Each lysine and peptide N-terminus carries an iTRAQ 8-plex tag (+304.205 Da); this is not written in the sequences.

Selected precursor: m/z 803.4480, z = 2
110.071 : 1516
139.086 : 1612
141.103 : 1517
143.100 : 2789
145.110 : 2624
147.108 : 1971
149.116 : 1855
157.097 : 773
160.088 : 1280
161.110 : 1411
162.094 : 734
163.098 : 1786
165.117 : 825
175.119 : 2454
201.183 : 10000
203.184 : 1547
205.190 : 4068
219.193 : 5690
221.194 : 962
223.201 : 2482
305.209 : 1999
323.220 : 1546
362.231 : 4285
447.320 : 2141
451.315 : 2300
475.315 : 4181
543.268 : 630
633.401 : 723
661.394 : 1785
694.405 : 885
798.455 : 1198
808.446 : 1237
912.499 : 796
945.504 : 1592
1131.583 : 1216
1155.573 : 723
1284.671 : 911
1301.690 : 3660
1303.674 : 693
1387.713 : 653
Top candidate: GIWHNNEK
Assignment confidence: almost certain, 99%
Formula: C58[13C]14H112N20[15N]2O19; Calculated monoisotopic mass: 1604.8884 Da; Share of listed intensity explained: 33%; Cleavages seen: 6 of 7; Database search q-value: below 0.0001; Order not shown by the fragments: N6-E7
Ion assignments:
ion	m/z
b1	362.231
b2	475.315
y1	451.315
a2	447.320
intact tag	305.209
b3	661.394
y5	945.504
H immonium	110.071
y4	808.446
y6	1131.583
b4	798.455
y3	694.405
b5	912.499
a3	633.401
b7	1155.573

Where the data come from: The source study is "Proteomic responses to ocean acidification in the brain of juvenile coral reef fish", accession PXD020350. Sample organism: Acanthochromis polyacanthus. Protein cleavage by trypsin. Source instrument: Q Exactive HF.